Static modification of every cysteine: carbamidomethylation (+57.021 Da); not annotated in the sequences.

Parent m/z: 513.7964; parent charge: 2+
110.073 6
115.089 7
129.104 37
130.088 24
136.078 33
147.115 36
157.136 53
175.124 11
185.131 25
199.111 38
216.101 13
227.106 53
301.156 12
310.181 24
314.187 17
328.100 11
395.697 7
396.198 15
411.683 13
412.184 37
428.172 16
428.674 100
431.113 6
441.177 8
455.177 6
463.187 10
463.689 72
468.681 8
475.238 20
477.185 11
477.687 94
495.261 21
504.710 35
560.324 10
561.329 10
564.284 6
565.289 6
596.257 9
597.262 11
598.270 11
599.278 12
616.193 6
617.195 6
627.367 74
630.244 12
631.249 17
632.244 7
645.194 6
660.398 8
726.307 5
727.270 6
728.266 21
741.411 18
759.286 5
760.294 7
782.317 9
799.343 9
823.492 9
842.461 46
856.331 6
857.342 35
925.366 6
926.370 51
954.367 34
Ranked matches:
1. AITNPNLQR (prob. 60%)
Measured neutral mass: 1025.578 Da
Marked peaks:
mz,ion
627.367,y(5)+
157.136,a(2)+
842.461,y(7)+
185.131,b(2)+
741.411,y(6)+
314.187,y(5)++
175.124,y(1)+

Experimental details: Recorded for this sample: material: bacterial cells; medium: meat simulation medium; time: exponential growth phase. Proteolysis: trypsin. Data were collected with HCD fragmentation on Q Exactive HF-X.